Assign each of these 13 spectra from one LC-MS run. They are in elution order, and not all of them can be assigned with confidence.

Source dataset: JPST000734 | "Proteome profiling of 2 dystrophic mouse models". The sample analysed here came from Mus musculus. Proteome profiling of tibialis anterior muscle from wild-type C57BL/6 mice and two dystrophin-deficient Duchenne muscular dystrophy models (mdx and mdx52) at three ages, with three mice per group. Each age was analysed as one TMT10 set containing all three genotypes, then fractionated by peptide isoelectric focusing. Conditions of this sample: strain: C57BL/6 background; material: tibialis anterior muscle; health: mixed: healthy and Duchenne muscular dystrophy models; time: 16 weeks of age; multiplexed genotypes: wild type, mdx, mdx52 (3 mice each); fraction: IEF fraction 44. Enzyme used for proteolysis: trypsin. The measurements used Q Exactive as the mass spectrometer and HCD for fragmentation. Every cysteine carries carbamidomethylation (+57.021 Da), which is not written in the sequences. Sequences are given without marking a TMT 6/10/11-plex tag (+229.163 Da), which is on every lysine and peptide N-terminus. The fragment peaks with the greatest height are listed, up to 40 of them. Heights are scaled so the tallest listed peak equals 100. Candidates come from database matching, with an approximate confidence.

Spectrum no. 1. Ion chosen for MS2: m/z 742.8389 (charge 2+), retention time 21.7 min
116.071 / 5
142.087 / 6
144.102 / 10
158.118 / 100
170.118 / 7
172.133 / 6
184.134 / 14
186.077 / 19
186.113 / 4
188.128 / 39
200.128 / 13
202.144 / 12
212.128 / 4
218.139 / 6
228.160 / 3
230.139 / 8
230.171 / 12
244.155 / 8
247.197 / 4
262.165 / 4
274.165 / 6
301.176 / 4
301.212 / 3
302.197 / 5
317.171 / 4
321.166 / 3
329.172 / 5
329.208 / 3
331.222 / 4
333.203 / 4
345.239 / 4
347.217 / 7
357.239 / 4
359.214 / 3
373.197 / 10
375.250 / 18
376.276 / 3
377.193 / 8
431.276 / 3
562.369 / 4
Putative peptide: EGELSTCGCSR
Match probability: 0.35
Measured neutral mass: 1483.663 Da
Marked peaks:
cleaved tag	230.171
a1	331.222
b1	359.214

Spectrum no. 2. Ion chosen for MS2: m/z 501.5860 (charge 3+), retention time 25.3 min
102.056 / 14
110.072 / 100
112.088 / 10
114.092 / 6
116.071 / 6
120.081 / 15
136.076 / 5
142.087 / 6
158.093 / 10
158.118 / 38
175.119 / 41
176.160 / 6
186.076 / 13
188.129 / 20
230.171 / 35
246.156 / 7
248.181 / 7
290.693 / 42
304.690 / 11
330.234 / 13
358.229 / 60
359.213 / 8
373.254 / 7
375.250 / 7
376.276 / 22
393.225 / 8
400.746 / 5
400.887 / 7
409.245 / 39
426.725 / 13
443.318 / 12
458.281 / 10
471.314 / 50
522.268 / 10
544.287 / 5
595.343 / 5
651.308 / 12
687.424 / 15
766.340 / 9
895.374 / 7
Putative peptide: QLHEDEEFAR
Match probability: 0.99
Error: -0.2 ppm
Organism: Mus musculus
Measured neutral mass: 1501.736 Da
Marked peaks:
E immonium	102.056
H immonium	110.072
R-NH3 immonium	112.088
F immonium	120.081
y1-NH3	158.093
y1	175.119
cleaved tag	230.171
y2	246.156
b3++	304.690
a1	330.234
b1	358.229
y3	393.225
b5++	426.725
a2	443.318
b2	471.314
y4	522.268
y5	651.308
y6	766.340
y7	895.374

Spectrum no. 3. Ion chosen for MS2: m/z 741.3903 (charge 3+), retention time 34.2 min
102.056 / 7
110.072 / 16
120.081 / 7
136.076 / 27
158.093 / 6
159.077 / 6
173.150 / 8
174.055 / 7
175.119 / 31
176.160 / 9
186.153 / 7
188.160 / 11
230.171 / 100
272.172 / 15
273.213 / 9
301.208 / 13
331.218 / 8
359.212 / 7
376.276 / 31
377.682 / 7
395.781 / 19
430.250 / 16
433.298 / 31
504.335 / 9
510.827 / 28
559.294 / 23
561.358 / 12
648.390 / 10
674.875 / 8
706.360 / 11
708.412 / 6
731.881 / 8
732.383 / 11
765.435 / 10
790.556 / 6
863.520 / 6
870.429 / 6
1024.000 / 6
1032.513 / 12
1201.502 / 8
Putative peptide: none found
Measured neutral mass: 2221.149 Da

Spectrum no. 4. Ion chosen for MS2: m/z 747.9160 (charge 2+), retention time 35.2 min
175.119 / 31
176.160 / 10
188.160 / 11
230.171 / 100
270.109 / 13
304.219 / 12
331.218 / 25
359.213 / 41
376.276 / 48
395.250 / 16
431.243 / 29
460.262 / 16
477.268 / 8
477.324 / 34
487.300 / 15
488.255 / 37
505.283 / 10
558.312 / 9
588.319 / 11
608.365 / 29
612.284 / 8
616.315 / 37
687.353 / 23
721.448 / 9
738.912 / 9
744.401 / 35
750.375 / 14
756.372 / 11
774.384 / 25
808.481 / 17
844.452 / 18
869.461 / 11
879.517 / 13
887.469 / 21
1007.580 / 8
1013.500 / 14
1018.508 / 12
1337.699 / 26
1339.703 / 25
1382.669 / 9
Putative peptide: EEQASLMTK
Match probability: 0.99
Error: +0.6 ppm
Organism: Mus musculus
Measured neutral mass: 1493.817 Da
Marked peaks:
cleaved tag	230.171
a1	331.218
b1	359.213
y1	376.276
a2	460.262
y2	477.324
b2	488.255
a3	588.319
y3	608.365
b3	616.315
b4	687.353
y4	721.448
parent-H2O++	738.912
b5-H2O	756.372
b5	774.384
y5	808.481
b6-H2O	869.461
y6	879.517
b6	887.469
y7	1007.580
b7	1018.508

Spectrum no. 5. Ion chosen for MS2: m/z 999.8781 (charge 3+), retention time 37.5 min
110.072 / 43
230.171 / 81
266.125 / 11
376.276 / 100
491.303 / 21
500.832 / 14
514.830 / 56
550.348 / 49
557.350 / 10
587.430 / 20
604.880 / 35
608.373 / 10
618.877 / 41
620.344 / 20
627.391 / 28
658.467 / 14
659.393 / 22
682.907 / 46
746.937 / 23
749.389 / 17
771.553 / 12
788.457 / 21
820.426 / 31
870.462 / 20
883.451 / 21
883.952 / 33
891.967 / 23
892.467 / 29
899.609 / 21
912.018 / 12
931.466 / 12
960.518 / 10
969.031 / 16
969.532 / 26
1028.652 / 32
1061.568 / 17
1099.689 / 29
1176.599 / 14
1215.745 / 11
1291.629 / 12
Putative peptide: KALQEAHQQTLDDLQAEEDK
Match probability: 0.99
Error: +3.4 ppm
Measured neutral mass: 2996.612 Da
Marked peaks:
H immonium	110.072
cleaved tag	230.171
int. HQ	266.125
y1	376.276
y2	491.303
b5++	514.830
b6++	550.348
b1	587.430
b7++	618.877
y3	620.344
b2	658.467
b8++	682.907
b9++	746.937
y4	749.389
b3	771.553
b10-H2O++	788.457
y5	820.426
b4	899.609
y6-NH3	931.466
b13-NH3++	960.518
b13++	969.031
b13++ M+1	969.532
b5	1028.652
y7	1061.568
b6	1099.689
y8	1176.599
y9	1291.629

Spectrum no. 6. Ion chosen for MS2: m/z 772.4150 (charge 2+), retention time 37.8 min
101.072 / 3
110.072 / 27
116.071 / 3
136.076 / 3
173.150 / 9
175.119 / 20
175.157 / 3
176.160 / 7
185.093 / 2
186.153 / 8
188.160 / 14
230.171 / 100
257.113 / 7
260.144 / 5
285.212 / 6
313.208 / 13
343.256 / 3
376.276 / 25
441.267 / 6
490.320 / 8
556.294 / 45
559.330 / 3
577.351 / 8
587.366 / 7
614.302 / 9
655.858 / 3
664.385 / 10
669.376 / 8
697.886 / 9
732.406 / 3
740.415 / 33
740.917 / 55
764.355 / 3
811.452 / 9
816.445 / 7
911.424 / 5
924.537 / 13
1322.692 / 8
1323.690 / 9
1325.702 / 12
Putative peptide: M[Oxidation]QDLFSSNK
Match probability: 0.90
Error: +2.4 ppm
Measured neutral mass: 1542.815 Da
Marked peaks:
Q immonium	101.072
cleaved tag	230.171
y1	376.276
b2-CH4SO	441.267
y2	490.320
b3-CH4SO	556.294
y3	577.351
y4	664.385
b4-CH4SO	669.376
parent-CH4SO++	740.415
parent-CH4SO++ M+1	740.917
y5	811.452
b5-CH4SO	816.445
y6	924.537

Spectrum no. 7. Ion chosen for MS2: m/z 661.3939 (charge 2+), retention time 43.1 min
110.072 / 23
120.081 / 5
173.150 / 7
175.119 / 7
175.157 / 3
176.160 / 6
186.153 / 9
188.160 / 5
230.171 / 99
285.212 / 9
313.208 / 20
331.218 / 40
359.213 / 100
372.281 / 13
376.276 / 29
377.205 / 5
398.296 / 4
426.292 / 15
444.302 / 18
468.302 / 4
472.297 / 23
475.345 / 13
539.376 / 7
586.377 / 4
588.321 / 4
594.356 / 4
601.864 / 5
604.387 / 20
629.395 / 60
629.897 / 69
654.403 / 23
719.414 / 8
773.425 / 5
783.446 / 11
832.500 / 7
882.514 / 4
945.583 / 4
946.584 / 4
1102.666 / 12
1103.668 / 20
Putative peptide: M[Oxidation]ILDEVK
Match probability: 0.90
Error: +0.3 ppm
Organism: Mus musculus
Measured neutral mass: 1320.773 Da
Marked peaks:
cleaved tag	230.171
y1	376.276
b1	377.205
b2-CH4SO	426.292
y2	475.345
b3-CH4SO	539.376
y3-H2O	586.377
y3	604.387
parent-CH4SO++	629.395
parent-CH4SO++ M+1	629.897
b4-CH4SO	654.403
y4	719.414
b5-CH4SO	783.446
y5	832.500
b6-CH4SO	882.514
y6	945.583
y6 M+1	946.584

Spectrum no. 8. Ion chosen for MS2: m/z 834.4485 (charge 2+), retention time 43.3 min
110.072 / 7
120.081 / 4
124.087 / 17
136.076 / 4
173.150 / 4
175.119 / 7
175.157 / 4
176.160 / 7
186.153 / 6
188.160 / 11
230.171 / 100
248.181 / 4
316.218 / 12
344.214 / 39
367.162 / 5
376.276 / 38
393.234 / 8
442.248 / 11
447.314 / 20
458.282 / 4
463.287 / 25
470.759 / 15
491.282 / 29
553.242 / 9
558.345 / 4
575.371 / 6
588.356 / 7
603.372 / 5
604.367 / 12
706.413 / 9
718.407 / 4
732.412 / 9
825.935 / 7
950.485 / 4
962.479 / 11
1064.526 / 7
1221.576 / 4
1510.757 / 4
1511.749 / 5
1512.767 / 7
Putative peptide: NFINDEMQAK
Match probability: 0.99
Error: +4.2 ppm
Organism: Mus musculus
Measured neutral mass: 1666.882 Da
Marked peaks:
F immonium	120.081
cleaved tag	230.171
a1	316.218
b1	344.214
y1	376.276
y2	447.314
a2	463.287
b2	491.282
y3-NH3	558.345
y3	575.371
b3	604.367
y4	706.413
b4	718.407
parent-NH3++	825.935
y6	950.485
b6	962.479
y7	1064.526
b8	1221.576

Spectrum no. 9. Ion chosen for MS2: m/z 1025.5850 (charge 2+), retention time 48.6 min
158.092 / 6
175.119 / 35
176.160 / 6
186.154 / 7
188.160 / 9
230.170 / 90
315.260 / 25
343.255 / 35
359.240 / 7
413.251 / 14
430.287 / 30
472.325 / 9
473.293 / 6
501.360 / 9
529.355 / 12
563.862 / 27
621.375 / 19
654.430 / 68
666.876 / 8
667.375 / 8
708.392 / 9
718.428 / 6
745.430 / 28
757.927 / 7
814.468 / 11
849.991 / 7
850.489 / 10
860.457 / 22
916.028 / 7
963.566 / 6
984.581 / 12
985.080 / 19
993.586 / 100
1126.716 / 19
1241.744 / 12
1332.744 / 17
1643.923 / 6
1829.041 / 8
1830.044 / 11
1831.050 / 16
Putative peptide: LSVTDDKDM[Oxidation]VLALR
Match probability: 0.99
Error: +0.4 ppm
Organism: Mus musculus
Measured neutral mass: 2049.155 Da
Marked peaks:
y1-NH3	158.092
y1	175.119
cleaved tag	230.170
a1	315.260
b1	343.255
y3	359.240
b2	430.287
y4	472.325
a3	501.360
b3	529.355
y6-CH4SO	654.430
b8++	666.876
b8++ M+1	667.375
y6	718.428
b5	745.430
b6	860.457
parent-CH4SO++	993.586
y8-CH4SO	1126.716
y9-CH4SO	1241.744
b8	1332.744
y13-CH4SO	1643.923

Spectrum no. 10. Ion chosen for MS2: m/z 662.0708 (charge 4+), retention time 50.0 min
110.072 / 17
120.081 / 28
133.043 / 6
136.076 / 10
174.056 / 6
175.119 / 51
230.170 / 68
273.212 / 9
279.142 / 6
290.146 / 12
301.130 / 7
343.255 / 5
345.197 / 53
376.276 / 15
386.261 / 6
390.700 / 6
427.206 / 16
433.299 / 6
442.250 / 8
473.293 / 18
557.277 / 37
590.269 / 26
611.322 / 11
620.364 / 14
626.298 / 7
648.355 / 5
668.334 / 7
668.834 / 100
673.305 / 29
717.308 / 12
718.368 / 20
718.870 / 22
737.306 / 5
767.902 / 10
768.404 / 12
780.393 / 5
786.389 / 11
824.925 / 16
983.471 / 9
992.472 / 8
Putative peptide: DPDCFKDVVNM[Oxidation]LM[Oxidation]YHDR
Match probability: 0.99
Error: +1.9 ppm
Organism: Mus musculus
Measured neutral mass: 2644.254 Da
Marked peaks:
H immonium	110.072
F immonium	120.081
C(cam) immonium	133.043
Y immonium	136.076
y1	175.119
cleaved tag	230.170
y2	290.146
int. YH	301.130
b1	345.197
y3	427.206
b2	442.250
int. KD	473.293
b3	557.277
y4	590.269
b6++	611.322
int. FKD	620.364
b7++	668.834
y5-CH4SO	673.305
b4	717.308
b8++	718.368
b8++ M+1	718.870
y5	737.306
b9++	767.902
b9++ M+1	768.404
int. DCFK	780.393
y6-CH4SO	786.389
b10++	824.925
int. PDCFKD	992.472

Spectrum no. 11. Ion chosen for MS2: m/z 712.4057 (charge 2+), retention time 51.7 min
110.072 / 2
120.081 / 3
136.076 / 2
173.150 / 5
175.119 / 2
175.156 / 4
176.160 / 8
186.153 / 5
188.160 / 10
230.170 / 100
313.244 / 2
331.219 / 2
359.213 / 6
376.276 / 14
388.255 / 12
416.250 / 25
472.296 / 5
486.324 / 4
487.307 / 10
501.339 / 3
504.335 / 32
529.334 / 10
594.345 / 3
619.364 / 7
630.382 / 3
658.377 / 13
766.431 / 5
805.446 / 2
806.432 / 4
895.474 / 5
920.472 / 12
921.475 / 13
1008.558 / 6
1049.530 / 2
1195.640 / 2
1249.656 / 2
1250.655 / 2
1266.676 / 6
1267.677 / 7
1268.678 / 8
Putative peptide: WLEFDQK
Match probability: 0.99
Error: +3.9 ppm
Organism: Mus musculus
Measured neutral mass: 1422.797 Da
Marked peaks:
F immonium	120.081
cleaved tag	230.170
y1	376.276
a1	388.255
b1	416.250
y2-H2O	486.324
y2-NH3	487.307
a2	501.339
y2	504.335
b2	529.334
y3	619.364
a3	630.382
b3	658.377
y4	766.431
b4	805.446
y5	895.474
b5	920.472
b5 M+1	921.475
y6	1008.558

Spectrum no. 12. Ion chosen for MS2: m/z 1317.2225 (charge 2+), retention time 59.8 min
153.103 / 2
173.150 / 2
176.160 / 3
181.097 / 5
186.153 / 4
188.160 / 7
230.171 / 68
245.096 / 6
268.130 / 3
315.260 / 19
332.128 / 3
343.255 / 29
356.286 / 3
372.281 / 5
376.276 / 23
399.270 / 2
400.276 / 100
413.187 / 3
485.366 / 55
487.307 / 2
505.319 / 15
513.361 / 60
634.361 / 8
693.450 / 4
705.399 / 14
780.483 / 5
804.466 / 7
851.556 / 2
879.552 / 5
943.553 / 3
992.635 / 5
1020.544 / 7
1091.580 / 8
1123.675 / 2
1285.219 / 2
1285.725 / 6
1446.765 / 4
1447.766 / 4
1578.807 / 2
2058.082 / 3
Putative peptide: LGIPM[Oxidation]SVLMGANIASEVAEEK
Match probability: 0.90
Next best: LGIPMSVLM[Oxidation]GANIASEVAEEK, 0.10
Positional isomers that this scan does not fully resolve.
Error: +3.1 ppm
Organism: Mus musculus
Measured neutral mass: 2632.430 Da
Marked peaks, assuming the first:
cleaved tag	230.171
int. PM[Oxidation]	245.096
a1	315.260
int. PM[Oxidation]S	332.128
b1	343.255
a2	372.281
y1	376.276
b2	400.276
a3	485.366
y2-H2O	487.307
y2	505.319
b3	513.361
y3	634.361
b5-CH4SO	693.450
y4	705.399
b6-CH4SO	780.483
y5	804.466
b7-CH4SO	879.552
b7	943.553
b8-CH4SO	992.635
y7	1020.544
y8	1091.580
b9-CH4SO	1123.675
parent-CH4SO++	1285.219
parent-CH4SO++ M+1	1285.725
y12	1446.765
y12 M+1	1447.766

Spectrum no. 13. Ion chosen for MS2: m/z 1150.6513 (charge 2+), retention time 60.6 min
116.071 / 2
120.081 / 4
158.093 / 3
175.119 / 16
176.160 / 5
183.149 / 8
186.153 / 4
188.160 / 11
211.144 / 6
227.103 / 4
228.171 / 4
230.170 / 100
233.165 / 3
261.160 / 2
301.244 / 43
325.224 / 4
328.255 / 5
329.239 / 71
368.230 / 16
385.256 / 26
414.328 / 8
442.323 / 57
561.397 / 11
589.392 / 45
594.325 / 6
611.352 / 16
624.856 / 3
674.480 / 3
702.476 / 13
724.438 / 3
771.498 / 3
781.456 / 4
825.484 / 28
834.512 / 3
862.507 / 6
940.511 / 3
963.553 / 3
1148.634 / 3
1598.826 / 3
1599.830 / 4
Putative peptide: VLFICTANVIDTIPEPLR
Match probability: 0.99
Error: +2.9 ppm
Organism: Mus musculus
Measured neutral mass: 2299.288 Da
Marked peaks:
F immonium	120.081
y1-NH3	158.093
y1	175.119
int. IP-CO	183.149
int. IP	211.144
int. PE	227.103
cleaved tag	230.170
int. LF-CO	233.165
int. LF	261.160
a1	301.244
b1	329.239
y3-NH3	368.230
y3	385.256
a2	414.328
b2	442.323
a3	561.397
b3	589.392
y5-NH3	594.325
y5	611.352
y11-H2O++	624.856
a4	674.480
b4	702.476
y6	724.438
y7	825.484
a5	834.512
b5	862.507
y8	940.511
b6	963.553
b8	1148.634
y14	1598.826
y14 M+1	1599.830